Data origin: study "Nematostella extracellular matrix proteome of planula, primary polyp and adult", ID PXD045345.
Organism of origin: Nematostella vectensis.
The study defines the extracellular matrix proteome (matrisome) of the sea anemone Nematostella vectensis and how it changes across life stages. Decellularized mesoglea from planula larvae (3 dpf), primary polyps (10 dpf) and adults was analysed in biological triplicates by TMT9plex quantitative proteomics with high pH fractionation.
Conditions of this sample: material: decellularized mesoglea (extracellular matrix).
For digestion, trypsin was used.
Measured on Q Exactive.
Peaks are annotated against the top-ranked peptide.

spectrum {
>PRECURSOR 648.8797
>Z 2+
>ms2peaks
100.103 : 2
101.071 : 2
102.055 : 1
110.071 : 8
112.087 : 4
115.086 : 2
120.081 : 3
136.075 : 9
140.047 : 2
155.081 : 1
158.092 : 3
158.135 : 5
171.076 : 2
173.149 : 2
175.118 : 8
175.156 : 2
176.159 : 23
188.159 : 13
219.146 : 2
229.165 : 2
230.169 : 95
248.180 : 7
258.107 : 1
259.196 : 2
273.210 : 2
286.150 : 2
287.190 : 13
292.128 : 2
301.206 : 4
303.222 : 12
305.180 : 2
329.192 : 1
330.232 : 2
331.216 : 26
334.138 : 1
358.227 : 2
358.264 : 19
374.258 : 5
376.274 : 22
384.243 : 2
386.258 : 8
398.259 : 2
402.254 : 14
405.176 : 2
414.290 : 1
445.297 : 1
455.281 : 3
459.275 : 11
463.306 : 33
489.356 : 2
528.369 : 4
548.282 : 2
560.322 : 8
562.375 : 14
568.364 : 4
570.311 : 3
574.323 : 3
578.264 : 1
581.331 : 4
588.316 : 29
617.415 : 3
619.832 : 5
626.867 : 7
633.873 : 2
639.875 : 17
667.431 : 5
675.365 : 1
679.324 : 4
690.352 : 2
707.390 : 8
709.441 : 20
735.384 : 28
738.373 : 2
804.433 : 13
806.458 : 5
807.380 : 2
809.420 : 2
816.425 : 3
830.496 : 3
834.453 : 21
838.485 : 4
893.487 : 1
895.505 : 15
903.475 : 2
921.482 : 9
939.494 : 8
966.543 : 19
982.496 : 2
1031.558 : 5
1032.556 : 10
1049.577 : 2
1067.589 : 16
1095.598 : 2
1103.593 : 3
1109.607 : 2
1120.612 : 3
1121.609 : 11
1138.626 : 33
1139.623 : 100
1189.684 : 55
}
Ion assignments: {"y1 +K(+229.16)": 376.274, "y2 +S": 463.306, "y3 +V": 562.375, "y4 +F": 709.441, "y5 +E": 838.485, "y6 +G": 895.505, "y7 +A": 966.543, "b1 +(+229.16)-T": 331.216, "b2 +A": 402.254, "b3 +G": 459.275, "b4 +E": 588.316, "b5 +F": 735.384, "b6 +V": 834.453, "b7 +S": 921.482, "y1-18": 358.264, "y2-18": 445.297, "b2-18": 384.243, "b4-18": 570.311, "b7-18": 903.475, "a1": 303.222, "a2": 374.258, "a4": 560.322, "a5": 707.390, "a6": 806.458, "a7": 893.487, "parent-18^2+": 639.875, "int. AGE": 258.107, "int. GEF": 334.138, "int. AGEF": 405.176, "immonium E": 102.055, "immonium F": 120.081, "whole tag": 230.169}
Leading candidate: (+229.16)-TAGEFVSK(+229.16) [very strong]
Modified residues: a TMT 6/10/11-plex tag on the N-terminus and a TMT 6/10/11-plex tag on K8; Share of listed intensity explained: 49%; Bonds covered: 7 of 7; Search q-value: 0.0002; Protein: Uncharacterized protein (NEMVEDRAFT_v1g212997, A7SIY7); Residues: 34-41; Observed mass: 1295.745 Da; Order not fixed by the main ion series: none